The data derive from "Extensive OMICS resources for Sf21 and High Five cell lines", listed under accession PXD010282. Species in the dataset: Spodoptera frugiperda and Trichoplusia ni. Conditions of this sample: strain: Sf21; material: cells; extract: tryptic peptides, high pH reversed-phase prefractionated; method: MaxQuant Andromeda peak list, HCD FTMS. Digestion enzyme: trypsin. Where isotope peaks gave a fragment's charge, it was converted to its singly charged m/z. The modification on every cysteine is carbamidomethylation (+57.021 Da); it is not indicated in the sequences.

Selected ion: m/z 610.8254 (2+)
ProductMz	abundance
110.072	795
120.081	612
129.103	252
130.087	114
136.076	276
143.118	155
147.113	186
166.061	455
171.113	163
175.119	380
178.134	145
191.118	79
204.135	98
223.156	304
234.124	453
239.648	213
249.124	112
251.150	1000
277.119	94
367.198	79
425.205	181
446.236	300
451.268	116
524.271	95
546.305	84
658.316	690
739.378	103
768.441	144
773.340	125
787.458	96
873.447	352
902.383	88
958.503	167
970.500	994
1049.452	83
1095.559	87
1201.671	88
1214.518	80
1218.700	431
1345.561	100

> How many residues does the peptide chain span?
11 residues in total.

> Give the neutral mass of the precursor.
Neutral mass = 2 × (m/z − 1.00728) = 1219.636 Da.

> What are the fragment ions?
110.072 [imm. H] | 129.103 [y1-H2O] | 130.087 [y1-NH3] | 147.113 [y1] | 204.135 [y2] | 223.156 [a2] | 251.150 [b2] | 425.205 [int(PPTE)] | 524.271 [int(PPTEV)] | 546.305 [b5] | 658.316 [y6-NH3] | 873.447 [y8] | 970.500 [y9]

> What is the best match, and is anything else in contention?
LHPPTEVGWGK
Confidence: firm

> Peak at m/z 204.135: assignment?
m/z 204.135 is labelled y2, which refers to the last 2 residues (GK), charge 1+.

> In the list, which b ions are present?
b2 and b5.